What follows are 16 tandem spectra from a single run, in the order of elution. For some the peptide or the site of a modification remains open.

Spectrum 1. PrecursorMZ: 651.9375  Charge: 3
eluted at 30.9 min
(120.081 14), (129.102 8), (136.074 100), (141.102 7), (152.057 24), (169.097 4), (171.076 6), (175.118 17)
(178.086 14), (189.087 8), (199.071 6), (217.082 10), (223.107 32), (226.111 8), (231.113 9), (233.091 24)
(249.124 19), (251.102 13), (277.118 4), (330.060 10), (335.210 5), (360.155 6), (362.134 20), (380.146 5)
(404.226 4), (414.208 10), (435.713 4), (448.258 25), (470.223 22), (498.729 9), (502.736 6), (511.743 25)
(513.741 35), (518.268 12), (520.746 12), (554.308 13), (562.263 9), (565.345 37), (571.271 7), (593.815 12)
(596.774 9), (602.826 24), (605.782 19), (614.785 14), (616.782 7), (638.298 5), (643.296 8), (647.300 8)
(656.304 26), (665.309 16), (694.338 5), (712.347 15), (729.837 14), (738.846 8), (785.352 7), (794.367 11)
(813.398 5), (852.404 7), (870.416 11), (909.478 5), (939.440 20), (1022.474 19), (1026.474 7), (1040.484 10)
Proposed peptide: YSEFTSTTS[+79.9663]GTGHNQTR (confident, 98%)
Formula: C77H117N24O34P
From protein: Adhesion G protein-coupled receptor E5 (ADGRE5, P48960)
Precursor neutral mass: 1952.791 Da
Explained peaks:
m/z 120.081: Imm-F
m/z 136.074: Imm-Y
m/z 171.076: internal TS-18
m/z 175.118: y1
m/z 189.087: internal TS
m/z 199.071: internal SE-18
m/z 217.082: internal SE
m/z 223.107: a2
m/z 231.113: internal FT-18
m/z 233.091: b2-18
m/z 249.124: internal FT
m/z 251.102: b2
m/z 277.118: internal EF
m/z 362.134: b3-18
m/z 380.146: b3
m/z 404.226: y3
m/z 435.713: y8^2
m/z 470.223: y9-98^2
m/z 518.268: y4
m/z 520.746: y10-98^2
m/z 571.271: y11-98^2
m/z 614.785: y12-98^2
m/z 638.298: y5-17
m/z 665.309: y13-98^2
m/z 694.338: y6-18
m/z 712.347: y6
m/z 738.846: y14-98^2
m/z 813.398: y7
m/z 852.404: y8-18
m/z 870.416: y8
m/z 939.440: y9-98
m/z 1040.484: y10-98

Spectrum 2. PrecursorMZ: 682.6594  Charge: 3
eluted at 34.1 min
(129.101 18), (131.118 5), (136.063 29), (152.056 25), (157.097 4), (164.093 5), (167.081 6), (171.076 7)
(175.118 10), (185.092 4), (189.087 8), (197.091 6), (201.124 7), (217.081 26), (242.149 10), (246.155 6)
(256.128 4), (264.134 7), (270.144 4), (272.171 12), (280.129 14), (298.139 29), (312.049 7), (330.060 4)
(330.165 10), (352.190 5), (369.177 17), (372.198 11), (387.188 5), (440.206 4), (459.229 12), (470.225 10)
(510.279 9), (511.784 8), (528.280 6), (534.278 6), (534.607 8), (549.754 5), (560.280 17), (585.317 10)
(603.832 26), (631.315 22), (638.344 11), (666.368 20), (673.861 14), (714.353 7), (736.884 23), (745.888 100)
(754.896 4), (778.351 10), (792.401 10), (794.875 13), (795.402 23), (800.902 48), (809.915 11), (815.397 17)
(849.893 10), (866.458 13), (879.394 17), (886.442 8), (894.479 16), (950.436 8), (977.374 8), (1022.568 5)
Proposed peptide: TDLQGSAS[+79.9663]PSKVEGVHTPR (confident, 99%)
Formula: C82H137N26O33P
From protein: Phosphofurin acidic cluster sorting protein 1 (PACS1, Q6VY07)
Precursor neutral mass: 2044.956 Da
Explained peaks:
m/z 129.101: internal GV-28
m/z 157.097: internal GV
m/z 167.081: internal PS-18
m/z 175.118: y1
m/z 185.092: internal PS
m/z 189.087: a2
m/z 217.081: b2
m/z 242.149: internal LQ
m/z 272.171: y2
m/z 330.165: b3
m/z 440.206: b4-18
m/z 510.279: y4
m/z 511.784: y9^2
m/z 603.832: y11^2
m/z 638.344: y12-98^2
m/z 666.368: y6
m/z 673.861: y13-98^2
m/z 745.888: y15-98^2
m/z 794.875: y15^2
m/z 795.402: y7
m/z 809.915: y16-98^2
m/z 849.893: y16-18^2
m/z 866.458: y17-98^2
m/z 879.394: b17-17^2
m/z 894.479: y8
m/z 1022.568: y9

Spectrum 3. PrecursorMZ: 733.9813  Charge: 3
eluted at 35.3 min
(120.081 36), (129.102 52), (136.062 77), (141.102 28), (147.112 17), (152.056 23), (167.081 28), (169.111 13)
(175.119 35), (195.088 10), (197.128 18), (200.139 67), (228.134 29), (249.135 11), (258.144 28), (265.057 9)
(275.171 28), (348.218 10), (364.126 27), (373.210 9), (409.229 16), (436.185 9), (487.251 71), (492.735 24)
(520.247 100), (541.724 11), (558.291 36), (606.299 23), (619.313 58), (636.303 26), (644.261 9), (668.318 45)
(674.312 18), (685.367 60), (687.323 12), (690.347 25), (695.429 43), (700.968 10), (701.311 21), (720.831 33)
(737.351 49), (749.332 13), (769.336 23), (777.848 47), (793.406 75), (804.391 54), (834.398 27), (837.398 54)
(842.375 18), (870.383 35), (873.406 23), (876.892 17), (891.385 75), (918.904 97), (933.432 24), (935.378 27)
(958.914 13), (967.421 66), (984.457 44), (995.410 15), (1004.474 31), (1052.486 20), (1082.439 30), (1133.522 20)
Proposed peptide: VPS[+79.9663]PPDEHQEAENAVSSGNR (confident, 99%)
Formula: C86H135N28O38P
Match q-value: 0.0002
From protein: Nucleolar and spindle-associated protein 1 (NUSAP1, Q9BXS6)
Precursor neutral mass: 2198.922 Da
Explained peaks:
m/z 175.119: y1
m/z 197.128: b2
m/z 258.144: internal AVS
m/z 364.126: b3
m/z 520.247: y5
m/z 619.313: y6
m/z 690.347: y7
m/z 701.311: p-98^3
m/z 804.391: y8
m/z 870.383: y16^2
m/z 918.904: y17^2
m/z 933.432: y9
m/z 1004.474: y10
m/z 1133.522: y11

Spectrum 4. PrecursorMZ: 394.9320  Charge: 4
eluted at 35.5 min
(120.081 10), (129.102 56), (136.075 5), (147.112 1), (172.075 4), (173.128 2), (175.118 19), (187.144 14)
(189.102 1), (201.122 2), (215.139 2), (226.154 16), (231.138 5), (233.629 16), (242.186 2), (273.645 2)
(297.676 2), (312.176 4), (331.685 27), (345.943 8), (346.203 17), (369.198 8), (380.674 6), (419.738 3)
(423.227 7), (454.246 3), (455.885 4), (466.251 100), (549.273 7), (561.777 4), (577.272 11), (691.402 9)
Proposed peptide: IKS[+79.9663]YS[+79.9663]FPKPGHR (tentative, 50%); or IKSY[+79.9663]S[+79.9663]FPKPGHR (doubtful, 35%); or IKS[+79.9663]Y[+79.9663]SFPKPGHR (doubtful, 10%)
Localization is not certain.
From protein: Tyrosine-protein kinase SYK (SYK, P43405)
Precursor neutral mass: 1575.699 Da
Explained peaks (best match):
m/z 120.081: Imm-F
m/z 136.075: Imm-Y
m/z 175.118: y1
m/z 226.154: internal PK
m/z 231.138: y6^3
m/z 233.629: y4^2
m/z 242.186: b2
m/z 297.676: y5^2
m/z 312.176: y2
m/z 346.203: y6^2
m/z 369.198: y3
m/z 419.738: y7^2
m/z 454.246: y8-98^2
m/z 466.251: y4
m/z 691.402: y6

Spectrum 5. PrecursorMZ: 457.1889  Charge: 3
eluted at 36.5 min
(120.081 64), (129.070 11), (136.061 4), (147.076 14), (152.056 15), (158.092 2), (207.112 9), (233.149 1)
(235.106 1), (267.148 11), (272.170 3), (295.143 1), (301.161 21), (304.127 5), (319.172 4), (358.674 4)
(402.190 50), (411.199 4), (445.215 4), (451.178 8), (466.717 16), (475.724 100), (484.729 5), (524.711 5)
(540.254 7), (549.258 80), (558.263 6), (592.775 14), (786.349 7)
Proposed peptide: SSFFSDRGS[+79.9663]GSR (fairly confident, 90%); or SSFFSDRGSGS[+79.9663]R (doubtful, 10%)
Localization is not certain.
Formula: C53H81N18O23P
From protein: ATP-dependent RNA helicase DDX3X (DDX3X, O00571)
Precursor neutral mass: 1368.545 Da
Explained peaks (best match):
m/z 120.081: Imm-F
m/z 147.076: a2
m/z 158.092: y1-17
m/z 207.112: internal SF-28
m/z 235.106: internal SF
m/z 267.148: internal FF-28
m/z 295.143: internal FF
m/z 301.161: y3-18
m/z 304.127: b3-18
m/z 319.172: y3
m/z 358.674: y7-98^2
m/z 402.190: y8-98^2
m/z 445.215: y5-98
m/z 451.178: y8^2
m/z 475.724: y9-98^2
m/z 524.711: y9^2
m/z 549.258: y10-98^2
m/z 592.775: y11-98^2

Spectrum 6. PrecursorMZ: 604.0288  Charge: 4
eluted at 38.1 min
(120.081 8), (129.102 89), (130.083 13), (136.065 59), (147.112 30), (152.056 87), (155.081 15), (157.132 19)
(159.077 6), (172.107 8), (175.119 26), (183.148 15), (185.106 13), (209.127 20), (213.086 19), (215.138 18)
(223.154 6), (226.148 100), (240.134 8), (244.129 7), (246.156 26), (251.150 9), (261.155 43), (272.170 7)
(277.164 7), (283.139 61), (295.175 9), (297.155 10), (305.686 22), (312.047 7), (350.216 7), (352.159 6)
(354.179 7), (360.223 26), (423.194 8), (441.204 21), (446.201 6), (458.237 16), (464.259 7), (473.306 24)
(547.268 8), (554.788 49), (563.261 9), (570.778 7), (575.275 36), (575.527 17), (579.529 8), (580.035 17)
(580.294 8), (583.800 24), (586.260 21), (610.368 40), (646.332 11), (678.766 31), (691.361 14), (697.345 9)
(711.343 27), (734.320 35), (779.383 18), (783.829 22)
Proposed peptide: KPS[+79.9663]GLNGEASKS[+79.9663]QEMVHLVNK (fairly confident, 90%); or KPS[+79.9663]GLNGEAS[+79.9663]KSQEMVHLVNK (doubtful, 10%)
Localization is not certain.
Formula: C95H163N29O38P2S
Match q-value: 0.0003
From protein: CD44 antigen (CD44, P16070)
Precursor neutral mass: 2412.086 Da
Explained peaks (best match):
m/z 129.102: y1-18
m/z 147.112: y1
m/z 209.127: b2-17
m/z 244.129: y2-17
m/z 261.155: y2
m/z 295.175: b3-98
m/z 305.686: y5^2
m/z 350.216: internal VHL
m/z 360.223: y3
m/z 464.259: internal HLVN
m/z 473.306: y4
m/z 563.261: b5
m/z 579.529: p-98^4
m/z 583.800: y10-98^2
m/z 610.368: y5
m/z 691.361: y12-98^2
m/z 734.320: b7

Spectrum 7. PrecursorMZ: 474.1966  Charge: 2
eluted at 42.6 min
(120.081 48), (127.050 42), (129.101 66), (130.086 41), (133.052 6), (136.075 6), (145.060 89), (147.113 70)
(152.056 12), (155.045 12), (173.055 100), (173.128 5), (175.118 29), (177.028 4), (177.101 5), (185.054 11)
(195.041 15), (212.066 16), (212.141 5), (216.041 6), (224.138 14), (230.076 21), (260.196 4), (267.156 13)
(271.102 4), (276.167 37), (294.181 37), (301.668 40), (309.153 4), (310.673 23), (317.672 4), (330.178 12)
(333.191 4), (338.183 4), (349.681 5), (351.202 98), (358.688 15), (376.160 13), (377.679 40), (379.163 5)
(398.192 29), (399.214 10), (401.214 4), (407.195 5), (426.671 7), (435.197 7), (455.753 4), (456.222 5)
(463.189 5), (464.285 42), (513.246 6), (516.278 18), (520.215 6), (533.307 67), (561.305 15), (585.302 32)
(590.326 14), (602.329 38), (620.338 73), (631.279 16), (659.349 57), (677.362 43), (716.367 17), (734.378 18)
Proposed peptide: DGGSS[+79.9663]LGFK (confident, 99%)
Formula: C37H59N10O17P
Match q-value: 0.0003
From protein: Insulin receptor (INSR, P06213)
Precursor neutral mass: 946.379 Da
Explained peaks:
m/z 120.081: Imm-F
m/z 129.101: y1-18
m/z 130.086: y1-17
m/z 145.060: a2
m/z 147.113: y1
m/z 155.045: b2-18
m/z 173.055: b2
m/z 212.066: b3-18
m/z 230.076: b3
m/z 267.156: y5-98^2
m/z 294.181: y2
m/z 310.673: y6-98^2
m/z 333.191: y3-18
m/z 351.202: y3
m/z 379.163: y7-18^2
m/z 464.285: y4
m/z 533.307: y5-98
m/z 620.338: y6-98
m/z 631.279: y5
m/z 677.362: y7-98
m/z 734.378: y8-98

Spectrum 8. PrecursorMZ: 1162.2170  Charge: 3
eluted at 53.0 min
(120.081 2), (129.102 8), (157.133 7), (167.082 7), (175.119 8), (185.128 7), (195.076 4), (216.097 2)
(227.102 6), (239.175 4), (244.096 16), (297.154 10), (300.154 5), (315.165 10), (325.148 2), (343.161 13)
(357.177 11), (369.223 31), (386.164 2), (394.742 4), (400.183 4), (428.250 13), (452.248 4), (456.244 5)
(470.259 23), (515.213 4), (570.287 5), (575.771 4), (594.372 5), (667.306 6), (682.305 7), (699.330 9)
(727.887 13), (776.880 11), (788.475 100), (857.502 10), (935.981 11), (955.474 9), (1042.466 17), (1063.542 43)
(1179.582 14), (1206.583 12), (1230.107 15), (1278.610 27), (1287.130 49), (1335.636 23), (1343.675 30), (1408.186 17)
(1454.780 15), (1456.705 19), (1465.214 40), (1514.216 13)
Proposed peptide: IADGVNEINTENM[+15.9949]VSSIEPEKQDS[+79.9663]PPPKPPR (fairly confident, 90%)
Formula: C144H235N40O56PS
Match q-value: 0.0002
From protein: Tyrosine-protein phosphatase non-receptor type 12 (PTPN12, Q05209)
Precursor neutral mass: 3483.629 Da
Explained peaks:
m/z 157.133: a2
m/z 175.119: y1
m/z 185.128: b2
m/z 300.154: b3
m/z 325.148: internal VNE-18
m/z 343.161: internal VNE
m/z 357.177: b4
m/z 369.223: y3
m/z 386.164: internal DGVN
m/z 394.742: y7^2
m/z 400.183: internal GVNE
m/z 428.250: a5
m/z 456.244: b5
m/z 570.287: b6
m/z 594.372: y5
m/z 682.305: b7-17
m/z 699.330: b7
m/z 727.887: y13-98^2
m/z 776.880: y13^2
m/z 788.475: y7
m/z 857.502: y8-98
m/z 935.981: y17-98^2
m/z 955.474: y8
m/z 1454.780: y13-98

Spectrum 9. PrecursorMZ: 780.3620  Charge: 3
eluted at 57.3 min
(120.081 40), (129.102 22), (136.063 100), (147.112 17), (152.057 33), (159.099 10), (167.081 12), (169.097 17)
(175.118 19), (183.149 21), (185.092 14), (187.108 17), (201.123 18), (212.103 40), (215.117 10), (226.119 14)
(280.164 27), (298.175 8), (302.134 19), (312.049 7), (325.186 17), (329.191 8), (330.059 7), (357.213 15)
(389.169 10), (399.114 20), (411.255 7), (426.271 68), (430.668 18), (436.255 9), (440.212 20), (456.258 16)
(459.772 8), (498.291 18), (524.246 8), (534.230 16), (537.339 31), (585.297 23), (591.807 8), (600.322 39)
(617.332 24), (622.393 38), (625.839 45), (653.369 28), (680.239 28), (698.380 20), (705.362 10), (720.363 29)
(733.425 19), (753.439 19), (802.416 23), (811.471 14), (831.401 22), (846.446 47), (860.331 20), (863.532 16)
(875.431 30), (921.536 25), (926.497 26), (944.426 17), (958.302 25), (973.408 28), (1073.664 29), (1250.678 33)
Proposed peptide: S[+79.9663]RESAS[+79.9663]PTIPNLDLLEAHTK (tentative, 50%); or SRES[+79.9663]AS[+79.9663]PTIPNLDLLEAHTK (doubtful, 30%); or S[+79.9663]RES[+79.9663]ASPTIPNLDLLEAHTK (doubtful, 5%)
Localization is not certain.
From protein: Lysine-specific demethylase PHF2 (PHF2, O75151)
Precursor neutral mass: 2338.064 Da
Explained peaks (best match):
m/z 129.102: y1-18
m/z 147.112: y1
m/z 456.258: y4
m/z 585.297: y5
m/z 617.332: y11-17^2
m/z 625.839: y11^2
m/z 680.239: b6-98
m/z 698.380: y6
m/z 811.471: y7
m/z 926.497: y8
m/z 958.302: b8-18
m/z 1250.678: y11

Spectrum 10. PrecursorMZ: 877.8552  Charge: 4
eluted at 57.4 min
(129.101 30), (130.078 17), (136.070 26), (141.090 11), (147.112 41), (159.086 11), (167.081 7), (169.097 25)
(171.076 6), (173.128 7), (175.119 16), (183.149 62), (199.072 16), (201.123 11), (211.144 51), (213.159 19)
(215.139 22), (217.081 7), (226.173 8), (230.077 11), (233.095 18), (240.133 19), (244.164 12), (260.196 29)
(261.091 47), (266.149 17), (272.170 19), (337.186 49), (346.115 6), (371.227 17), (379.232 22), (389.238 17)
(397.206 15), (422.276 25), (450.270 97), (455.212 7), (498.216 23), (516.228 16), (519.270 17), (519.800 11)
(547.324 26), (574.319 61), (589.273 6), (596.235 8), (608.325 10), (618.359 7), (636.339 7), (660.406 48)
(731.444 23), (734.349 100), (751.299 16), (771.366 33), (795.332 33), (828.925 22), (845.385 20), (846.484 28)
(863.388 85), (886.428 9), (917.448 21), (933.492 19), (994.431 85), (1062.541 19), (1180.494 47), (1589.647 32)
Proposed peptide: LPPAAPIADSENNNSTMAS[+79.9663]AS[+79.9663]EGEMEC[+57.0215]GQELK (doubtful, 20%); or LPPAAPIADSENNNS[+79.9663]TMAS[+79.9663]ASEGEMEC[+57.0215]GQELK (doubtful, 20%); or LPPAAPIADSENNNS[+79.9663]T[+79.9663]MASASEGEMEC[+57.0215]GQELK (doubtful, 15%); or LPPAAPIADSENNNST[+79.9663]MAS[+79.9663]ASEGEMEC[+57.0215]GQELK (doubtful, 15%)
Localization is not certain.
Precursor neutral mass: 3507.392 Da
Explained peaks (best match):
m/z 129.101: y1-18
m/z 147.112: y1
m/z 169.097: internal PA
m/z 183.149: a2
m/z 199.072: internal SE-18
m/z 211.144: b2
m/z 217.081: internal SE
m/z 233.095: internal TM
m/z 240.133: internal PAA
m/z 260.196: y2
m/z 261.091: internal EM
m/z 266.149: internal PPA
m/z 337.186: internal PPAA
m/z 346.115: internal C[+57.0215]GQ
m/z 371.227: y3-18
m/z 379.232: b4
m/z 389.238: y3
m/z 397.206: internal PIAD
m/z 422.276: a5
m/z 450.270: b5
m/z 547.324: b6
m/z 574.319: y5
m/z 660.406: b7
m/z 731.444: b8
m/z 734.349: y6
m/z 845.385: y7-18
m/z 863.388: y7
m/z 994.431: y8
m/z 1062.541: b11
m/z 1180.494: y10

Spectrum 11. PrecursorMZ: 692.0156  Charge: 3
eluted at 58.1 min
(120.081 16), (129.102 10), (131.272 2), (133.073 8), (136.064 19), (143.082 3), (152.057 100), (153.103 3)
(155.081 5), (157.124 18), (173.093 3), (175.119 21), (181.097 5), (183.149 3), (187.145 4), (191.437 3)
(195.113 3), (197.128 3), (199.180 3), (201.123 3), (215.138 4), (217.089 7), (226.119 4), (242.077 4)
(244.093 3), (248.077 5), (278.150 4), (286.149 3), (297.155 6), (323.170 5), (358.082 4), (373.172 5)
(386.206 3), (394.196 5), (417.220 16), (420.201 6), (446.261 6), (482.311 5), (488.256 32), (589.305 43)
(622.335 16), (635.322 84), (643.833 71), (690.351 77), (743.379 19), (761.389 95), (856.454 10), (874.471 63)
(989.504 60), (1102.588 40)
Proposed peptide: VLT[+79.9663]PPQAAGDGILATTANQR (fairly confident, 90%)
Formula: C85H145N26O32P
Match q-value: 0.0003
From protein: PHD finger protein 12 (PHF12, Q96QT6)
Precursor neutral mass: 2073.025 Da
Explained peaks:
m/z 143.082: internal AA
m/z 155.081: internal AT-18
m/z 173.093: internal AT
m/z 175.119: y1
m/z 195.113: internal PP
m/z 226.119: internal PQ
m/z 244.093: internal AGD
m/z 286.149: y2-17
m/z 297.155: internal PQA
m/z 323.170: internal PPQ
m/z 417.220: y3
m/z 488.256: y4
m/z 589.305: y5
m/z 690.351: y6
m/z 743.379: y7-18
m/z 761.389: y7
m/z 856.454: y8-18
m/z 874.471: y8
m/z 989.504: b11-98
m/z 1102.588: b12-98

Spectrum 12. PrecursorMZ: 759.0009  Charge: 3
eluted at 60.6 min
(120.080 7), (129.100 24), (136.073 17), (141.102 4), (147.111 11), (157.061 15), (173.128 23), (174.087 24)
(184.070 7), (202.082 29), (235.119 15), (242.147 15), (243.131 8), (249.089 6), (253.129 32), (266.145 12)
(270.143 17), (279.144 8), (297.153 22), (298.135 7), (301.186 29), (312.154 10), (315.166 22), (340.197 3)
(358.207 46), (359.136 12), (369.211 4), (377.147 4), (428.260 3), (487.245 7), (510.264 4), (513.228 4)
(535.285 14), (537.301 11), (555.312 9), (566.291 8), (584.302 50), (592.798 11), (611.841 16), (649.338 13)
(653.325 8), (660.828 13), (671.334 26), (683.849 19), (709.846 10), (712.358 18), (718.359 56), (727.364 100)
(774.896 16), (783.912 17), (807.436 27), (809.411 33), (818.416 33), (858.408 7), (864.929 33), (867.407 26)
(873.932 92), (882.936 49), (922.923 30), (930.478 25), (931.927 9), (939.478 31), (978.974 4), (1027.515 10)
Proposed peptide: NSLES[+79.9663]ISS[+79.9663]IDRELSPEGPGK (fairly confident, 90%); or NSLES[+79.9663]IS[+79.9663]SIDRELSPEGPGK (doubtful, 10%)
Localization is not certain.
Formula: C88H149N25O41P2
From protein: Protein scribble homolog (SCRIB, Q14160)
Precursor neutral mass: 2273.981 Da
Explained peaks (best match):
m/z 129.100: y1-18
m/z 147.111: y1
m/z 174.087: a2
m/z 184.070: b2-18
m/z 202.082: b2
m/z 297.153: b3-18
m/z 298.135: b3-17
m/z 301.186: y3
m/z 315.166: b3
m/z 340.197: y4-18
m/z 358.207: y4
m/z 487.245: y5
m/z 513.228: b5-98
m/z 535.285: y10^2
m/z 566.291: y6-18
m/z 584.302: y6
m/z 592.798: y11^2
m/z 649.338: y12^2
m/z 653.325: y7-18
m/z 671.334: y7
m/z 683.849: y13-98^2
m/z 727.364: y14-98^2
m/z 783.912: y15-98^2
m/z 867.407: y16-98^2
m/z 931.927: y17-98^2

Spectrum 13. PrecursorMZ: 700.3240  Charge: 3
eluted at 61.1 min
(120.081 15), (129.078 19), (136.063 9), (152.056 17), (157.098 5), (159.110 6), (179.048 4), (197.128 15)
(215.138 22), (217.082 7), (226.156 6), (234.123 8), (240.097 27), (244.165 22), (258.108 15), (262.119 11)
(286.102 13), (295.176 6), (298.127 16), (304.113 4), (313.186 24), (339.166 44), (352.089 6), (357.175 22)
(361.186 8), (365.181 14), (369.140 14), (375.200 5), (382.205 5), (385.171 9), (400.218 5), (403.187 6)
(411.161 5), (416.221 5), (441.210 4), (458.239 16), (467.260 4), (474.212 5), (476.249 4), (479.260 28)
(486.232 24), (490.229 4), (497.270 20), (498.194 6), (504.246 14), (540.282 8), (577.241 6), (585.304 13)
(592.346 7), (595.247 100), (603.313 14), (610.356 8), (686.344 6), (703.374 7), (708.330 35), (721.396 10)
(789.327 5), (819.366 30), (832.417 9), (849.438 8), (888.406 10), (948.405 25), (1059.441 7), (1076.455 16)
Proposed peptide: ELNFVTDSVEQELPSS[+79.9663]PK (fairly confident, 90%)
Formula: C88H140N21O36P
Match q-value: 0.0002
From protein: Centrosomal protein of 76 kDa (CEP76, Q8TAP6)
Precursor neutral mass: 2097.950 Da
Explained peaks:
m/z 120.081: Imm-F
m/z 157.098: y3-98^2
m/z 215.138: a2
m/z 217.082: internal TD
m/z 226.156: y2-18
m/z 234.123: internal NF-28
m/z 240.097: internal EQ-18
m/z 244.165: y2
m/z 258.108: internal EQ
m/z 262.119: internal NF
m/z 286.102: internal TDS-18
m/z 298.127: y5^2
m/z 304.113: internal TDS
m/z 313.186: y3-98
m/z 339.166: b3-18
m/z 352.089: internal PSS[+79.9663]
m/z 357.175: b3
m/z 361.186: internal NFV
m/z 375.200: internal LNF
m/z 400.218: y4-98
m/z 411.161: y3
m/z 474.212: y8-18^2
m/z 476.249: a4
m/z 486.232: b4-18
m/z 497.270: y5-98
m/z 498.194: y4
m/z 504.246: b4
m/z 577.241: y5-18
m/z 585.304: b5-18
m/z 595.247: y5
m/z 603.313: b5
m/z 610.356: y6-98
m/z 686.344: b6-18
m/z 708.330: y6
m/z 819.366: y7-18
m/z 888.406: b8-18
m/z 948.405: y8-17
m/z 1076.455: y9-18

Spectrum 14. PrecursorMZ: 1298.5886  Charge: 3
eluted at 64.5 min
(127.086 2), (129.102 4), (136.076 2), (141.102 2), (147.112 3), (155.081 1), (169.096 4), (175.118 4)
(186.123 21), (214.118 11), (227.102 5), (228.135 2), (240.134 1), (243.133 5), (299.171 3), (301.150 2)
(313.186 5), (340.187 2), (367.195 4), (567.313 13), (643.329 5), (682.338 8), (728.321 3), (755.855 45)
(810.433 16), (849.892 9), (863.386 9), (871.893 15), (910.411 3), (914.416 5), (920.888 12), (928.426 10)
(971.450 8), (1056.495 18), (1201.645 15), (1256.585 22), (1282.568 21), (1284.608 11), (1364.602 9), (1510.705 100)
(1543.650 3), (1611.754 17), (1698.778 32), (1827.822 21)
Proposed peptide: NVSTGS[+79.9663]AENEEKSEVQAIIESTPELDMDKDLSGYK (tentative, 40%); or NVST[+79.9663]GSAENEEKSEVQAIIESTPELDMDKDLSGYK (doubtful, 25%); or NVSTGSAENEEKS[+79.9663]EVQAIIESTPELDMDKDLSGYK (doubtful, 20%)
Localization is not certain.
From protein: C-Jun-amino-terminal kinase-interacting protein 4 (SPAG9, O60271)
Precursor neutral mass: 3892.744 Da
Explained peaks (best match):
m/z 129.102: y1-18
m/z 136.076: Imm-Y
m/z 147.112: y1
m/z 186.123: a2
m/z 214.118: b2
m/z 227.102: internal PE
m/z 228.135: internal VQ
m/z 243.133: internal IE
m/z 299.171: internal VQA
m/z 301.150: b3
m/z 313.186: internal QAI
m/z 340.187: internal PEL
m/z 367.195: y3
m/z 567.313: y5
m/z 682.338: y6
m/z 728.321: b8-98
m/z 755.855: y13^2
m/z 810.433: y7
m/z 849.892: y15^2
m/z 871.893: b17-98^2
m/z 914.416: y16^2
m/z 920.888: b17^2
m/z 928.426: b18-98^2
m/z 1056.495: y9
m/z 1256.585: b24-98^2
m/z 1284.608: y11
m/z 1510.705: y13
m/z 1611.754: y14
m/z 1698.778: y15
m/z 1827.822: y16

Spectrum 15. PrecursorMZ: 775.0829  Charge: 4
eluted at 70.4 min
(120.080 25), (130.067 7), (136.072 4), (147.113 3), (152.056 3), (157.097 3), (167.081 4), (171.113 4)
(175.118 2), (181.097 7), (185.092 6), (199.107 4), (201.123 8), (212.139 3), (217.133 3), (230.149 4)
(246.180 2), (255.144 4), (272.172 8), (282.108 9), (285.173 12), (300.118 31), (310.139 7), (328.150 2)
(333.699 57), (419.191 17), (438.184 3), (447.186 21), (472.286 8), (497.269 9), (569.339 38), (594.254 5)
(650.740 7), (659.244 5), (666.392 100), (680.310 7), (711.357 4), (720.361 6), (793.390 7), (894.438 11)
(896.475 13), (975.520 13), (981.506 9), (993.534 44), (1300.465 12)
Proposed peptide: KTS[+79.9663]FDQDS[+79.9663]DVDIFPSDFPTEPPSLPR (fairly confident, 85%); or KT[+79.9663]SFDQDS[+79.9663]DVDIFPSDFPTEPPSLPR (doubtful, 5%)
Localization is not certain.
Formula: C131H195N31O52P2
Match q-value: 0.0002
From protein: DNA topoisomerase 2-beta (TOP2B, Q02880)
Precursor neutral mass: 3096.302 Da
Explained peaks (best match):
m/z 120.080: Imm-F
m/z 157.097: internal PS-28
m/z 167.081: internal PS-18
m/z 171.113: internal PT-28
m/z 175.118: y1
m/z 181.097: internal PT-18
m/z 185.092: internal PS
m/z 199.107: internal PT
m/z 201.123: internal SL
m/z 212.139: b2-18
m/z 230.149: b2
m/z 255.144: y2-17
m/z 272.172: y2
m/z 282.108: internal PSD-18
m/z 285.173: y5^2
m/z 300.118: internal PSD
m/z 310.139: internal PTE-18
m/z 328.150: internal PTE
m/z 333.699: y6^2
m/z 447.186: internal FPSD
m/z 472.286: y4
m/z 497.269: y9^2
m/z 569.339: y5
m/z 650.740: b11-98^2
m/z 659.244: b5
m/z 666.392: y6
m/z 711.357: y13-18^2
m/z 720.361: y13^2
m/z 896.475: y8
m/z 975.520: y9-18
m/z 993.534: y9
m/z 1300.465: b11-98

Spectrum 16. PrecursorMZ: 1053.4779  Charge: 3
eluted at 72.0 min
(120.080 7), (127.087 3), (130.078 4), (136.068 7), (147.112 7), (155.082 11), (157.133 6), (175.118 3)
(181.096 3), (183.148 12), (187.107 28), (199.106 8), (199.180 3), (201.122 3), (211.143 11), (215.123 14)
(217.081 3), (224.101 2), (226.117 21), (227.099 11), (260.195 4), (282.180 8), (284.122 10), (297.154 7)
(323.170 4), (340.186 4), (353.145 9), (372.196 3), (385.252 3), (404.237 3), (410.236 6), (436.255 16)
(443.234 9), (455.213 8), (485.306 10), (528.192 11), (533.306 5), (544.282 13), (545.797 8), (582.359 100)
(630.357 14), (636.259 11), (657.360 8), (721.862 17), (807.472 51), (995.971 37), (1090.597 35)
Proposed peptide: LSLTS[+79.9663]DPEEGDPLALGPES[+79.9663]PGEPQPPQLK (tentative, 55%); or LSLT[+79.9663]SDPEEGDPLALGPES[+79.9663]PGEPQPPQLK (doubtful, 25%); or LS[+79.9663]LTSDPEEGDPLALGPES[+79.9663]PGEPQPPQLK (doubtful, 5%)
Localization is not certain.
From protein: FK506-binding protein 15 (FKBP15, Q5T1M5)
Precursor neutral mass: 3157.412 Da
Explained peaks (best match):
m/z 127.087: internal GP-28
m/z 147.112: y1
m/z 155.082: internal GP
m/z 183.148: internal PL-28
m/z 201.122: b2
m/z 211.143: internal PL
m/z 226.117: internal PQ
m/z 260.195: y2
m/z 282.180: internal PLA
m/z 284.122: internal GPE
m/z 323.170: internal PQP
m/z 404.237: y7^2
m/z 436.255: internal PPQL
m/z 485.306: y4
m/z 528.192: internal PEEGD
m/z 545.797: y10^2
m/z 582.359: y5
m/z 721.862: y14-98^2
m/z 807.472: y7
m/z 1090.597: y10

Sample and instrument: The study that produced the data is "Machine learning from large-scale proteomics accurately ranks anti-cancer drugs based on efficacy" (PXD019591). Organism: Homo sapiens. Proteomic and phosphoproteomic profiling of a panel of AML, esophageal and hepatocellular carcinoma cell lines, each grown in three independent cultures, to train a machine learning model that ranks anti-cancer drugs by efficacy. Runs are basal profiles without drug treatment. Sample conditions: material: cancer cell line. Proteolytic enzyme: trypsin. The experiment used Q Exactive Plus as its mass spectrometer.